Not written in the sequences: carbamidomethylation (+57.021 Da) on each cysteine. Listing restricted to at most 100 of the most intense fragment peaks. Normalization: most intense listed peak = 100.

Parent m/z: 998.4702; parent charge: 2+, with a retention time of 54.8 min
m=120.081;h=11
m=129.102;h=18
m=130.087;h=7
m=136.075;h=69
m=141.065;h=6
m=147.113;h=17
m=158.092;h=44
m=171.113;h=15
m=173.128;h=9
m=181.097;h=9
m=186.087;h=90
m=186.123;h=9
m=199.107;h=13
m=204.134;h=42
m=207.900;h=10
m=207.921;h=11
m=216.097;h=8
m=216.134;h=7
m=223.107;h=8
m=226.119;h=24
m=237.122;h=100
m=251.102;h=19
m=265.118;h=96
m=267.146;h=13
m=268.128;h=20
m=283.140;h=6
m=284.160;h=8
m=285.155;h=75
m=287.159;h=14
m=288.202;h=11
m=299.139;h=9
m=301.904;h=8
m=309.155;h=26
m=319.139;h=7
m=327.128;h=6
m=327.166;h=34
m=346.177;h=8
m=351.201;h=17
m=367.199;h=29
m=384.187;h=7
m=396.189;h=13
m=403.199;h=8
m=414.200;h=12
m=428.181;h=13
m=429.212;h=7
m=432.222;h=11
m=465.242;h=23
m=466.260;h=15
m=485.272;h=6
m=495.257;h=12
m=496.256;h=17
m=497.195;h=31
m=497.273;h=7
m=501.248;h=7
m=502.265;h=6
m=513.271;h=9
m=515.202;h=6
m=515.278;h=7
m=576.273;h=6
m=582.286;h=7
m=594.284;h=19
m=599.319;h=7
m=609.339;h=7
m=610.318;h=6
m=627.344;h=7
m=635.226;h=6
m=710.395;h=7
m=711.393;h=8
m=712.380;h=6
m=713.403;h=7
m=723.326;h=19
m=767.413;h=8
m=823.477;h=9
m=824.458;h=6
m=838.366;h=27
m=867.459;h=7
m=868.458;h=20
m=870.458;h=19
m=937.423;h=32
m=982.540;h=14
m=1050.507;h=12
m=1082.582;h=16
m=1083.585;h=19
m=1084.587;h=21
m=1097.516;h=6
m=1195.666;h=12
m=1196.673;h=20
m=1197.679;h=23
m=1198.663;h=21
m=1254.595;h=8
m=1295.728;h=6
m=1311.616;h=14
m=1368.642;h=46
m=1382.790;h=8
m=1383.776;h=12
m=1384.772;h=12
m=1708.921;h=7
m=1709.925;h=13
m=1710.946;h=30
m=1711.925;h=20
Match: TYYSIGGGFIVDEENFGK
Est. probability: 65%
Runners-up: TYYSLGGGFIVDEENFGK [30%]
I/L variants: identical fragment masses.
Neutral mass: 1994.926 Da
Peaks accounted for (top candidate): imm. F (120.08), y1-H2O (129.10), y1-NH3 (130.09), imm. Y (136.08), y1 (147.11), y2-H2O (186.12), y2 (204.13), a2 (237.12), b2 (265.12), int IGGG (285.16), int NFG (319.14), y3 (351.20), b3 (428.18), y4 (465.24), b4-H2O (497.20), y5-H2O (576.27), y5 (594.28), y6 (723.33), y8 (937.42), y9 (1050.51), y11 (1254.60), y12 (1311.62), y13 (1368.64)

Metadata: Digestion: trypsin. Spectra from Q Exactive, fragmentation method HCD.